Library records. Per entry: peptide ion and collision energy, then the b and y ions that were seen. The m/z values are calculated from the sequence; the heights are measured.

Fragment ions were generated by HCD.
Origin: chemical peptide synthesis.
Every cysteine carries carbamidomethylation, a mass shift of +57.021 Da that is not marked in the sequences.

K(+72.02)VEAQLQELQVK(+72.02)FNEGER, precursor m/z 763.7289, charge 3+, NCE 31
175.119 29 y1
181.095 2 y3^2+
300.192 37 b2
304.162 9 y2
314.669 11 b5^2+
361.183 29 y3
371.211 46 b6^2+
376.172 4 y6^2+
429.234 20 b3
435.240 21 b7^2+
476.230 19 y7^2+
490.226 14 y4
499.761 39 b8^2+
500.271 34 b4
525.764 7 y8^2+
556.303 8 b9^2+
589.794 3 y9^2+
604.269 39 y5
620.333 1 b10^2+
628.330 61 b5
646.336 5 y10^2+
669.867 1 b11^2+
710.857 1 y11^2+
741.414 28 b6
751.337 89 y6
769.925 1 b12^2+
831.428 2 y13^2+
869.473 14 b7
951.453 100 y7
998.515 35 b8
1050.521 75 y8
1058.034 1 b17^2+
1111.599 7 b9
1178.580 54 y9
1239.658 9 b10
1291.664 13 y10
1338.726 6 b11
1420.707 7 y11
1538.842 1 b12
1548.765 1 y12

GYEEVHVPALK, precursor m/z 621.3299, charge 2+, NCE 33
147.113 100 y1
221.092 41 b2
260.197 40 y2
331.234 5 y3
332.711 8 y6^2+
350.135 16 b3
358.156 10 b6^2+
428.287 94 y4
479.177 16 b4
511.287 19 y9^2+
527.355 16 y5
664.414 16 y6
715.305 13 b6
763.482 7 y7
814.373 17 b7
892.525 6 y8
1021.568 4 y9

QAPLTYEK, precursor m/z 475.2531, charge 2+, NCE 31
147.113 69 y1
200.103 16 b2
276.155 17 y2
327.179 3 y5^2+
375.705 65 y6^2+
411.224 6 y7^2+
439.219 28 y3
511.287 2 b5
540.266 60 y4
653.350 20 y5
674.351 4 b6
750.403 100 y6
821.440 4 y7

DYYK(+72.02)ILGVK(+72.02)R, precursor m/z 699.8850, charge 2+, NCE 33
175.119 31 y1
279.098 26 b2
375.235 17 y2
378.184 1 b5^2+
442.161 11 b3
474.303 6 y3
479.308 1 y7^2+
531.325 83 y4
560.840 2 y8^2+
642.277 17 b4
644.409 97 y5
755.361 2 b5
757.493 100 y6
868.445 1 b6
957.609 52 y7
1120.672 25 y8

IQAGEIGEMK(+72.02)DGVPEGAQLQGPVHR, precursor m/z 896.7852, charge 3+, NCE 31
175.119 41 y1
242.150 67 b2
312.178 16 y2
313.187 20 b3
370.208 7 b4
403.735 1 y7^2+
411.246 1 y3
467.764 1 y8^2+
499.251 23 b5
508.299 14 y4
531.794 9 y10^2+
565.320 34 y5
596.315 8 y11^2+
612.335 10 b6
644.841 61 y12^2+
651.306 1 b12^2+
669.357 4 b7
693.379 24 y6
694.376 9 y13^2+
722.886 2 y14^2+
780.400 1 y15^2+
798.399 4 b8
806.463 20 y7
813.888 1 b15^2+
880.458 16 y16^2+
929.440 3 b9
934.522 13 y8
945.978 1 y17^2+
1005.559 4 y9
1010.499 1 y18^2+
1039.010 7 y19^2+
1062.518 1 b20^2+
1062.580 12 y10
1095.552 4 y20^2+
1129.556 2 b10
1139.555 1 b22^2+
1160.073 2 y21^2+
1188.584 7 y22^2+
1189.089 11 b23^2+
1191.623 3 y11
1224.103 14 y23^2+
1244.583 1 b11
1288.132 1 y24^2+
1288.676 100 y12
1301.604 6 b12
1387.744 1 y13
1444.766 7 y14
1497.725 1 b14
1559.792 4 y15
1759.909 1 y16